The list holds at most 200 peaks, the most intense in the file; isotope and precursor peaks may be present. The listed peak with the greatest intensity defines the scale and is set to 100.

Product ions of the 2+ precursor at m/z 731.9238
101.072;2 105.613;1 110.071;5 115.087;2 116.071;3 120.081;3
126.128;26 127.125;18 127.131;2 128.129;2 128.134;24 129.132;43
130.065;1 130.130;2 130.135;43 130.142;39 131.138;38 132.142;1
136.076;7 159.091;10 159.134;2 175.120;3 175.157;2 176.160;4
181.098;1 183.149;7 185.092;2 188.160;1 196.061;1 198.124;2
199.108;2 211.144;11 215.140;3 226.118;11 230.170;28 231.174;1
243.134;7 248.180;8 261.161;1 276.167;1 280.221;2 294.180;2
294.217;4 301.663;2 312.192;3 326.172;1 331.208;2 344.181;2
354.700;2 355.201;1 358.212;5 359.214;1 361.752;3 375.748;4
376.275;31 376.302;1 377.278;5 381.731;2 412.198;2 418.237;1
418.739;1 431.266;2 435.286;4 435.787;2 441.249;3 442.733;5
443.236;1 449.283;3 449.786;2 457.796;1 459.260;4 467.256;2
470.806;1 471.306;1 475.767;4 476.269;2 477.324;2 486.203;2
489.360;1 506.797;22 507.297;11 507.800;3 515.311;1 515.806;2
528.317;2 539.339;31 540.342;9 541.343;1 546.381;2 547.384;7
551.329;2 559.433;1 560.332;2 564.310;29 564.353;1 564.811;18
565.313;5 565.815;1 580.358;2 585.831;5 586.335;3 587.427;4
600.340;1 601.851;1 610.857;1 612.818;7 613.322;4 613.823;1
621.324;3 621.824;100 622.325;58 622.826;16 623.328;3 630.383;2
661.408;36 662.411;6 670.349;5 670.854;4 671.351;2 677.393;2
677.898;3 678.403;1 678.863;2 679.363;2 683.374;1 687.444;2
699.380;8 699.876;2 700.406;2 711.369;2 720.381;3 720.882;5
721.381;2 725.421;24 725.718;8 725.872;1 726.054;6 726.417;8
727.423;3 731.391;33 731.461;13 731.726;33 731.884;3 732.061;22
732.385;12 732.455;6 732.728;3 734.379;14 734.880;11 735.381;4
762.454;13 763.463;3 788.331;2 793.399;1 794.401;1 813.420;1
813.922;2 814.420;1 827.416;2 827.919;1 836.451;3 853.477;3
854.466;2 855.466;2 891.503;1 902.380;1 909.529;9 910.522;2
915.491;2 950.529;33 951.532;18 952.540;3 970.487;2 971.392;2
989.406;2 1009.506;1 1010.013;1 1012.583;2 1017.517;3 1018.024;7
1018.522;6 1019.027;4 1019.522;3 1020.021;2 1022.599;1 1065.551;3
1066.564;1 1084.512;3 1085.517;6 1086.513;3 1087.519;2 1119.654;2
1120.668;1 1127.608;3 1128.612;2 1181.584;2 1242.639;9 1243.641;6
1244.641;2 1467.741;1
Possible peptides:
1. LETPLFTPSTK[TMT6plex] (0.99)
Modifications: a TMT 6/10/11-plex tag on K11 | Molecular formula: C65[13C]4H112N13[15N]O20 | Share of listed intensity explained: 30% | Backbone bonds with an ion: 9 of 10 | Protein: Phosphoribosylaminoimidazole-succinocarboxamide synthase (purC, A0ABX6NNK1) | Residues the ladder does not order: L1-E2
Marked peaks: 129.132 reporter ion | 130.135 reporter ion | 130.142 reporter ion | 131.138 reporter ion | 661.408 y4 | 376.275 y1 | 230.170 whole tag | 126.128 reporter ion | 128.134 reporter ion | 127.125 reporter ion | 762.454 y5 | 909.529 y6 | 243.134 b2 | 662.411 y4 isotope | 377.278 y1 isotope | 763.463 y5 isotope | 215.140 a2 | 120.081 Imm-F | 128.129 reporter ion | 560.332 y8 2+ | 127.131 reporter ion | 344.181 b3 | 477.324 y2 | 1119.654 y8 | 551.329 y8-H2O 2+ | 130.130 reporter ion | 381.731 y5 2+ | 132.142 reporter ion isotope | 231.174 whole tag isotope | 610.857 y9 2+ | 1022.599 y7 | 564.353 y3 | 601.851 y9-H2O 2+ | 326.172 b3-H2O | 683.374 b6-H2O

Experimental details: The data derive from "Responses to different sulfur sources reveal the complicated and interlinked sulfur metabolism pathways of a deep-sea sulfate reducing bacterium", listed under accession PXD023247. The sample is from Oceanidesulfovibrio marinus. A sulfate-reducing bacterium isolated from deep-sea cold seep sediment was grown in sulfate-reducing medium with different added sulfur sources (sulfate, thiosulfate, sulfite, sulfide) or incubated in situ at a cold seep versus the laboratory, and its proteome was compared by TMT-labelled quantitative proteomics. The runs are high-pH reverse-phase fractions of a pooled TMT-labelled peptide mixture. Experimental condition: run type: fraction series; strain: CS1; material: cells. The protein sample was treated with trypsin for digestion. Which instrument and fragmentation? Q Exactive Plus and HCD.